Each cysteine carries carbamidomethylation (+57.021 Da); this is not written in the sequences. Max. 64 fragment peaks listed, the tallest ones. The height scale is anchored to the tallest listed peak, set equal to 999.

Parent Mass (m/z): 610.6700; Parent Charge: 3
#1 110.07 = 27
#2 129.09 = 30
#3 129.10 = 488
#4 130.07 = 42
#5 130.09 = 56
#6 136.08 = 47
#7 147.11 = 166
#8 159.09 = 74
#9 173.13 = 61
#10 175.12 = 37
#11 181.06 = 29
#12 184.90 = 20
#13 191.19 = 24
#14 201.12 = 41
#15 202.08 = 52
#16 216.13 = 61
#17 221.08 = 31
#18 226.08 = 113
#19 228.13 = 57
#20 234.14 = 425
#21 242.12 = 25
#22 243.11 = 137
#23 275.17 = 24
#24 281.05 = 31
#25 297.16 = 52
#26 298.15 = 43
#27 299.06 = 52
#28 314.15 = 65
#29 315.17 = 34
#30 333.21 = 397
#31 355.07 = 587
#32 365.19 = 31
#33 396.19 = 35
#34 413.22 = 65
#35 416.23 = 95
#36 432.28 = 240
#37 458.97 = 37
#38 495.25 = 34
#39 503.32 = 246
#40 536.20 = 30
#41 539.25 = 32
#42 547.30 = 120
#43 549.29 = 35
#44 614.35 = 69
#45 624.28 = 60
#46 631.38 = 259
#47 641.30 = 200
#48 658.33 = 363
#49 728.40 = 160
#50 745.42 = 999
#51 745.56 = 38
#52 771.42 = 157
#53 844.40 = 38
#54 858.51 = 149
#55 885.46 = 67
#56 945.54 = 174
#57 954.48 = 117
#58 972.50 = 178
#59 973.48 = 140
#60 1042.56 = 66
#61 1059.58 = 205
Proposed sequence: KWTNQLNSLNQAVVSK
Confidence: 90%
Elemental formula: C80H132N24O25
Monoisotopic mass: 1828.9795 Da
Precursor error: +4.7 ppm
Share of listed intensity explained: 76%
Bonds covered: 12 of 15
Source protein: COP9 signalosome complex subunit 2 (COPS2, P61201)
Species: Homo sapiens
Order not fixed by the main ion series: K1-T3, N4-Q5
Peak labels:
129.10  y1-18
130.09  y1-17
147.11  y1
159.09  imm(W)
173.13  internal SL-28
201.12  internal SL
202.08  internal NS
216.13  y2-18
228.13  internal LN
234.14  y2
243.11  internal NQ
298.15  b2-17
314.15  internal NQA
333.21  y3
413.22  internal NQAV
416.23  b3
432.28  y4
503.32  y5
614.35  y6-17
631.38  y6
641.30  b5-17
658.33  b5
728.40  y7-17
745.42  y7
771.42  b6
858.51  y8
885.46  b7
945.54  y9
954.48  b8-18
972.50  b8
1042.56  y10-17
1059.58  y10

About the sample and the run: The sample derives from Homo sapiens. Fragmentation = HCD.